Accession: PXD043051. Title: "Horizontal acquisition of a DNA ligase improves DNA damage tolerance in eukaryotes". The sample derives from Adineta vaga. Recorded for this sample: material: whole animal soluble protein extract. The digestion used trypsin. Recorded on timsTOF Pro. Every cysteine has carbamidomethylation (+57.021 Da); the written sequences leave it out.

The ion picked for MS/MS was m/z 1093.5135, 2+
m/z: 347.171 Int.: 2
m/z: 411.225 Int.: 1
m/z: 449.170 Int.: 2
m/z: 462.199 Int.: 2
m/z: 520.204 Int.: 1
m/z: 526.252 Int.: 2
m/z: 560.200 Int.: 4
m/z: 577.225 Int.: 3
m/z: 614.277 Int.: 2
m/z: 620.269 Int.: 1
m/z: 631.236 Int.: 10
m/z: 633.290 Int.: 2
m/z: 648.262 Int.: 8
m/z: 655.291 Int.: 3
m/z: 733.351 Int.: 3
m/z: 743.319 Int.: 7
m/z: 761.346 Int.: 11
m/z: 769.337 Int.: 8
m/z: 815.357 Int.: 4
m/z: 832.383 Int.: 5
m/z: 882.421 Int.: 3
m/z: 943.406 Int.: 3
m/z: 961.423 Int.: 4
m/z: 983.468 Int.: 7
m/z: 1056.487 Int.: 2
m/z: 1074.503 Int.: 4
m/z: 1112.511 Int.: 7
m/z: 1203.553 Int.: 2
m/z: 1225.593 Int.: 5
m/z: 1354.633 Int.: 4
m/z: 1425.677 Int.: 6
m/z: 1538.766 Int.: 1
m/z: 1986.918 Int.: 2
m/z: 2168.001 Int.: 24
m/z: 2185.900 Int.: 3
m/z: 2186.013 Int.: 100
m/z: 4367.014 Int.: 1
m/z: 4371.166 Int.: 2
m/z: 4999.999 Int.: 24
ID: QAFDDAIAELETLNEDTYK (99%)
Mods: none; Molecular formula: C95H144N22O37; Calculated mass: 2185.0063 Da; Precursor mass error: +2.8 ppm; Intensity explained: 75%; Bond coverage: 15 of 18; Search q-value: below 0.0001; Neutral mass: 2185.012 Da
Assignments:
  347.171 b3
  411.225 y3
  449.170 internal AFDD
  462.199 b4
  526.252 y4
  560.200 b5-NH3
  577.225 b5
  620.269 a6
  631.236 b6-NH3
  648.262 b6
  655.291 y5
  733.351 a7
  761.346 b7
  769.337 y6
  815.357 b8-NH3
  832.383 b8
  882.421 y7
  961.423 b9
  983.468 y8
  1074.503 b10
  1112.511 y9
  1203.553 b11
  1225.593 y10
  1354.633 y11
  1425.677 y12
  1538.766 y13
  1986.918 y17
  2186.013 prec